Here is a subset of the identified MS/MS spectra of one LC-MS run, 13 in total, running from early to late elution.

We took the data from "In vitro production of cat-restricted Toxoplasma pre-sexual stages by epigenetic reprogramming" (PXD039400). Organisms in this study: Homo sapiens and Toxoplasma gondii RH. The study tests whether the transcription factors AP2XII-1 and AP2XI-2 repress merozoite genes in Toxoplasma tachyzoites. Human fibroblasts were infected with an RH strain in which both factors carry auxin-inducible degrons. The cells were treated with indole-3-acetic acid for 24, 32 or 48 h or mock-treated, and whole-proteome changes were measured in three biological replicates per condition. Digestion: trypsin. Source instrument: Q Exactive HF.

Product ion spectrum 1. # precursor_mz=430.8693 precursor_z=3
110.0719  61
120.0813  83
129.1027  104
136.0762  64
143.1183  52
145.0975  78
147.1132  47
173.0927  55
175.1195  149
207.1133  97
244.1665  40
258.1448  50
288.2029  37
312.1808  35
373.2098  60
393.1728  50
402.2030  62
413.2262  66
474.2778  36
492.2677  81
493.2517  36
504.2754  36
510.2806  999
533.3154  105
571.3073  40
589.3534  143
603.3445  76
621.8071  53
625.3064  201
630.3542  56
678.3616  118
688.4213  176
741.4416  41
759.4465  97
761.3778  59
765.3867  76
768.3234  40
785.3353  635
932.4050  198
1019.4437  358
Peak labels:
  110.07 imm(H)
  120.08 imm(F)
  145.10 a2
  173.09 b2
  175.12 y1
  244.17 a3
  258.14 internal AVS
  312.18 y2
  393.17 y6^2
  413.23 y3
  492.27 y4-18
  493.25 y4-17
  510.28 y4
  625.31 y5
  785.34 y6
  932.41 y7
  1019.44 y8
Putative peptide: TAVSFC[Carbamidomethyl]DPTHR
How sure: very high
Modified residues: carbamidomethylation on C6
Precursor error: +2.9 ppm
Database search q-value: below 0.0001
Source protein: WD domain, G-beta repeat-containing protein (BN1205_095510, A0A125YVF2)
Location: 264-274
Organism: Toxoplasma gondii

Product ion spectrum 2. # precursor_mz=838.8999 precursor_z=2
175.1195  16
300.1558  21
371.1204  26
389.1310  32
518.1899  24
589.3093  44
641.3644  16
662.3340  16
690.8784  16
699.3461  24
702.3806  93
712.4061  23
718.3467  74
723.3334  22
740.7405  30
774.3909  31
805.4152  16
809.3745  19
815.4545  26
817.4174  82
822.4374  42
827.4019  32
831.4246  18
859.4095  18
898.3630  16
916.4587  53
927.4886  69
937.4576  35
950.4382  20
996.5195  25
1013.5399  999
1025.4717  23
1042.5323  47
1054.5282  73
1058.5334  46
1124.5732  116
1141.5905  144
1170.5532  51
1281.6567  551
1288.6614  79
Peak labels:
  175.12 y1
  371.12 b4-18
  389.13 b4
  518.19 b5-18
  589.31 y7
  718.35 y8
  817.42 y9
  996.52 y11-17
  1013.54 y11
  1124.57 y12-17
  1141.59 y12
  1288.66 y13
Putative peptide: DGDTFQPVVETGAGAGR
How sure: high
Modified residues: none
Precursor error: +3.0 ppm
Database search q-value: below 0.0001
Source protein: Dymeclin (BN1205_072400, B9QAS4)
Location: 765-781
Organism: Toxoplasma gondii

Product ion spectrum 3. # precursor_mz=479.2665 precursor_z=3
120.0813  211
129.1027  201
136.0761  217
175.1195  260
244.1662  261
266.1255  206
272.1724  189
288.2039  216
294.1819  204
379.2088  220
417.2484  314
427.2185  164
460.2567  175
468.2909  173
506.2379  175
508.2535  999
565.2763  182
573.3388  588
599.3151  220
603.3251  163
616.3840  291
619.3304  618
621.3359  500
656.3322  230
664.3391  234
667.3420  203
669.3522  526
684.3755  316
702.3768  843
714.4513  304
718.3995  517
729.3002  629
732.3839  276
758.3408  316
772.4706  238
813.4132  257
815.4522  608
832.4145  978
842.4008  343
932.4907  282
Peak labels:
  129.10 y1-18
  266.13 b2
  379.21 b3
  427.22 internal PVET
  508.25 b4
  603.33 b5-18
  619.33 y5
  621.34 b5
  718.40 precursor^2
  815.45 y7
Putative peptide: HQLEIPVETIEK
How sure: very high
Modified residues: none
Precursor error: +4.1 ppm
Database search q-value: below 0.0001
Source protein: Uncharacterized protein (BN1205_006430, B9PQ52)
Location: 31-42
Organism: Toxoplasma gondii

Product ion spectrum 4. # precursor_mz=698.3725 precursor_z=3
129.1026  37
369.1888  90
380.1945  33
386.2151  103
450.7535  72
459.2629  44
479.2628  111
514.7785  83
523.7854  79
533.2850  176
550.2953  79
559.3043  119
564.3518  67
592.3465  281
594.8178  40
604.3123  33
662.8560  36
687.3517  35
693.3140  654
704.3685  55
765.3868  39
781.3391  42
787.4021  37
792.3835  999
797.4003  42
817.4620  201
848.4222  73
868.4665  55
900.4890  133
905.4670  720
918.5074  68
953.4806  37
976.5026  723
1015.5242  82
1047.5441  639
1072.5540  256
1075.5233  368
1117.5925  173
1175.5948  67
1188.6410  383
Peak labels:
  369.19 y3-17
  380.19 internal EHL
  386.22 y3
  450.75 b8-18^2
  479.26 b4
  514.78 b9-18^2
  523.79 b9^2
  533.29 y4
  550.30 b10-18^2
  559.30 b10^2
  564.35 a5
  592.35 b5
  594.82 b11^2
  693.31 y5
  792.38 y6
  817.46 b7
  900.49 b8-18
  905.47 y7
  918.51 b8
  976.50 y8
  1047.54 y9
  1117.59 b10
  1175.59 y10
  1188.64 b11
Putative peptide: IVEHLPQTQAAIVC[Carbamidomethyl]FPNR
How sure: very high
Modified residues: carbamidomethylation on C14
Precursor error: +3.3 ppm
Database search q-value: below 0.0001
Source protein: Putative transmembrane protein (BN1205_049183, V4YUF5)
Location: 32-49
Organism: Toxoplasma gondii

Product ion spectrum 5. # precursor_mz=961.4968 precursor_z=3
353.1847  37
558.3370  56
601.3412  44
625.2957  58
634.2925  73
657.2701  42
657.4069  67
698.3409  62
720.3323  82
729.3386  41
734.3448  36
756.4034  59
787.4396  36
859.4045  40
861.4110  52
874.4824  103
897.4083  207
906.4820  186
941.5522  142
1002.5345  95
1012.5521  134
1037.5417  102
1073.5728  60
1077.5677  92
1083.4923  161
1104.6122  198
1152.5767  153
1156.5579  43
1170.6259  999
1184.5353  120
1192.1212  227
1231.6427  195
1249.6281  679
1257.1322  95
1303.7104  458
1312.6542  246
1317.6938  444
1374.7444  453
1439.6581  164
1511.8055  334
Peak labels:
  353.18 b3-18
  558.34 y5
  657.41 y6
  756.40 y14^2
  906.48 y18^2
  941.55 y9
  1012.55 y20^2
  1104.61 y10
  1192.12 y23^2
  1303.71 y12
  1374.74 y13
  1511.81 y14
Putative peptide: EQLETEEVLGGSVHAAQYGNIVVVGQR
How sure: high
Modified residues: none
Precursor error: +4.0 ppm
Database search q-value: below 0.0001
Source protein: Eukaryotic translation intiation factor,putative (BN1205_077200, B6KAY7)
Location: 747-773
Organism: Toxoplasma gondii

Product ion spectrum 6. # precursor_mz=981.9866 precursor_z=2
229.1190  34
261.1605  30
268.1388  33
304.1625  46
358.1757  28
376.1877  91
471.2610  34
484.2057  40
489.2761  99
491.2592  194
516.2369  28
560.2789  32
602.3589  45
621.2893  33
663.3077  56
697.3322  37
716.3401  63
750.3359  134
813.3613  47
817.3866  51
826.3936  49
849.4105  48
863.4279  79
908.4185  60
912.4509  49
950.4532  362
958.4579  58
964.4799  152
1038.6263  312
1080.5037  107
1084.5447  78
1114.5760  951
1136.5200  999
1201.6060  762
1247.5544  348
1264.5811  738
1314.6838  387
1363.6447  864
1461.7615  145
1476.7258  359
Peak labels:
  304.16 y2
  484.21 b5-18
  516.24 y4
  849.41 b8
  1114.58 y10
  1201.61 y11
  1314.68 y12
  1461.76 y13
Putative peptide: SPTSEFLSPSLTLSPDER
How sure: high
Modified residues: none
Precursor error: +0.2 ppm
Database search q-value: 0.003
Source protein: Phosphatidylinositol-specific phospholipase C X domain-containing protein (BN1205_100090, A0A125YNX4)
Location: 1241-1258
Organism: Toxoplasma gondii

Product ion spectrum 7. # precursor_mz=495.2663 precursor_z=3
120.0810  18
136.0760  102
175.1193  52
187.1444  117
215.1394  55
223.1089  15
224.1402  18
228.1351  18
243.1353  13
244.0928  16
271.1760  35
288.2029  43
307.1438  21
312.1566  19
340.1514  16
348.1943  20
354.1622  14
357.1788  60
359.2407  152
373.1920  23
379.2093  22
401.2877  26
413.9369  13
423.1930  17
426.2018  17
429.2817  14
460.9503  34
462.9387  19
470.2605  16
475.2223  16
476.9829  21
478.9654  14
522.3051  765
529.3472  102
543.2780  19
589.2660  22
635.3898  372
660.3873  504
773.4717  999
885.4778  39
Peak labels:
  136.08 imm(Y)
  175.12 y1
  215.14 internal EL-28
  228.14 b2
  243.14 internal EL
  244.09 internal NE
  271.18 y2-17
  288.20 y2
  340.15 b3-17
  348.19 internal LYA
  357.18 b3
  359.24 y3
  470.26 b4
  522.31 y4
  635.39 y5
  885.48 y7
Putative peptide: LNELESYLYALR
How sure: very high
Modified residues: none
Precursor error: +3.5 ppm
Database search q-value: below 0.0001
Source protein: DnaK family protein (BN1205_070540, B9QLT2)
Location: 604-615
Organism: Toxoplasma gondii

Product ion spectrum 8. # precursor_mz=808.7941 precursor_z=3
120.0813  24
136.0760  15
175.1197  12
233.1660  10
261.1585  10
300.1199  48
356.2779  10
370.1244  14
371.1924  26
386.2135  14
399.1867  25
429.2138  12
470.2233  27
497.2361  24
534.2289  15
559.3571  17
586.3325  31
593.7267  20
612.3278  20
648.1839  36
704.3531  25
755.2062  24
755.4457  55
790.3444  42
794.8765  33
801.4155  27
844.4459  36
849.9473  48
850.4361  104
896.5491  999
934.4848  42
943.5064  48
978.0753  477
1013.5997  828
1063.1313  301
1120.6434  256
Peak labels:
  120.08 imm(F)
  136.08 imm(Y)
  175.12 y1
  300.12 b3
  371.19 a4
  399.19 b4
  429.21 y4-17
  470.22 b5
  755.45 y7
  896.55 y16^2
  978.08 y17^2
  1013.60 y18^2
  1063.13 y19^2
  1120.64 y20^2
Putative peptide: SPDVAYPVLRPLITFPLVSPSR
How sure: high
Modified residues: none
Precursor error: +1.2 ppm
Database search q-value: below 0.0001

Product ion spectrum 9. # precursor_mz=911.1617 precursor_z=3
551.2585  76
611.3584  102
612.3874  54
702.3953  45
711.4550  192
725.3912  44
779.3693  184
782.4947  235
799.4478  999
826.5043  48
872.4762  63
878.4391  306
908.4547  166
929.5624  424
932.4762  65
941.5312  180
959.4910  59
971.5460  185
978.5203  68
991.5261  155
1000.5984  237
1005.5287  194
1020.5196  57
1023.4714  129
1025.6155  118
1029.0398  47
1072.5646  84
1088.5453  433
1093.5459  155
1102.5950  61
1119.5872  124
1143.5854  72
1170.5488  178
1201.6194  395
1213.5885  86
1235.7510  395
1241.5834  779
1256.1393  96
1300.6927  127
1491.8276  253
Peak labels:
  702.40 y6
  799.45 y7
  908.45 b9
  1023.47 b10
  1025.62 y9
  1170.55 b11
  1213.59 a12
  1235.75 y11
  1241.58 b12
Putative peptide: AHDSPVTSLDFAPASPLLLPPFVSPR
How sure: high
Modified residues: none
Precursor error: +9.2 ppm
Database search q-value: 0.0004
Source protein: WD domain, G-beta repeat-containing protein (BN1205_056325, V4ZD09)
Location: 335-360
Organism: Toxoplasma gondii

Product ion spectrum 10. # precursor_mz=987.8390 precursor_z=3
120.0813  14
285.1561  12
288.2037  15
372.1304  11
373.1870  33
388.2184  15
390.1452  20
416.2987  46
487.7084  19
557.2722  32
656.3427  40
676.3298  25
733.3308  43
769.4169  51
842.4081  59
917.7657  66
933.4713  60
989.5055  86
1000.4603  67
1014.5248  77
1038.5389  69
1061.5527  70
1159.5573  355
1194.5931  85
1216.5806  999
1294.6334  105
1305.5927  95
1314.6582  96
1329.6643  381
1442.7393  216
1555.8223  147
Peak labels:
  120.08 imm(F)
  372.13 internal TC[Carbamidomethyl]Q-18
  373.19 internal PFQ
  390.15 internal TC[Carbamidomethyl]Q
  416.30 y3
  557.27 internal PSPFQ
  656.34 internal PSPFQV
  733.33 b6-18
  769.42 y14-18^2
  933.47 y8
  1159.56 y10
  1216.58 y11
  1329.66 y12
  1442.74 y13
  1555.82 y14
Putative peptide: LTC[Carbamidomethyl]QTFPSPFQVLLLGPEASEDDIRK
How sure: high
Modified residues: carbamidomethylation on C3
Precursor error: -0.1 ppm
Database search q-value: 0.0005
Source protein: DnaJ domain-containing protein (BN1205_032750, A0A125YQI2)
Location: 210-235
Organism: Toxoplasma gondii

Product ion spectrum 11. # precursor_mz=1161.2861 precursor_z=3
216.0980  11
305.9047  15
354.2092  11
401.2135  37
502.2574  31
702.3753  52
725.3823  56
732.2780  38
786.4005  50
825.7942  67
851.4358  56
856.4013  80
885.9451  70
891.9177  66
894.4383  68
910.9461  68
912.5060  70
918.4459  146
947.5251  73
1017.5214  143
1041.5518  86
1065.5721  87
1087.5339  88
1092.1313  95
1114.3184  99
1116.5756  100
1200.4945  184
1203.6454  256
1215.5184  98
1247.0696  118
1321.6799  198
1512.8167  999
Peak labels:
  216.10 b2
  401.21 y3
  502.26 y4
  702.38 y6
  851.44 b18-18^2
  918.45 y8
  1017.52 y9
  1116.58 y10
  1203.65 y11
  1512.82 y14
Putative peptide: NTDAAAALLASHAIQGTLSYPLVSVVSESLTPER
How sure: high
Modified residues: none
Precursor error: +7.6 ppm
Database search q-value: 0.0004
Source protein: Neurogenic locus notch homolog protein 2 (NOTCH2, Q04721)
Location: 1642-1675
Organism: Homo sapiens

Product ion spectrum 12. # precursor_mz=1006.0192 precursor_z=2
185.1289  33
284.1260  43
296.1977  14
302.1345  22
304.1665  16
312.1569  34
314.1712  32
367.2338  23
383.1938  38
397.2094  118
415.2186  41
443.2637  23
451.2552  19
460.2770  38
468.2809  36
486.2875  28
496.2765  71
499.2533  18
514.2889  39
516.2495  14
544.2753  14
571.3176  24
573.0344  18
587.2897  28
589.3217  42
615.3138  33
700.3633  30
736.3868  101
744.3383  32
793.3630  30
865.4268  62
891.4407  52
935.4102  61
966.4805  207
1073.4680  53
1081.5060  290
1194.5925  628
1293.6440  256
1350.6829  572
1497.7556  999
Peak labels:
  185.13 b2
  284.13 internal AET-18
  302.13 internal AET
  304.17 internal VFG
  314.17 b3
  397.21 b4-18
  415.22 b4
  460.28 y4
  496.28 b5-18
  514.29 b5
  589.32 y5
  700.36 b7-18
  736.39 y6
  865.43 y7
  966.48 y8
  1081.51 y9
  1194.59 y10
  1350.68 y12
  1497.76 y13
Putative peptide: LAETVFGVLDTEFEEALK
How sure: very high
Modified residues: none
Precursor error: +2.0 ppm
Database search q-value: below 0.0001
Source protein: Uncharacterized protein (BN1205_034330, B9QGB4)
Location: 39-56
Organism: Toxoplasma gondii

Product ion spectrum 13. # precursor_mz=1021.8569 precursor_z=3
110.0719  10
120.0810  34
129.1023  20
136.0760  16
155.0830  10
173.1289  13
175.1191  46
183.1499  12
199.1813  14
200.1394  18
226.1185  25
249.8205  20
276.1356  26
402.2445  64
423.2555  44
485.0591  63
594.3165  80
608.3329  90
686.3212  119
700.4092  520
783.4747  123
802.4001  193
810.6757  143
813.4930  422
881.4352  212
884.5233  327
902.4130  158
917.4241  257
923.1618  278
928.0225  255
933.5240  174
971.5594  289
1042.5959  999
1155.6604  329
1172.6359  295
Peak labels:
  120.08 imm(F)
  175.12 y1
  276.14 b3
  402.24 y4
  686.32 b7-17
  700.41 y7
  802.40 b8
  813.49 y8
  884.52 y9
  971.56 y10
  1042.60 y11
Putative peptide: GAFLENAVGDVSSSSTVSEAIASAIGQIGLGR
How sure: high
Modified residues: none
Precursor error: -1.0 ppm
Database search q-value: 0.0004
Source protein: Putative transmembrane protein (BN1205_095310, A0A125YFV8)
Location: 329-360
Organism: Toxoplasma gondii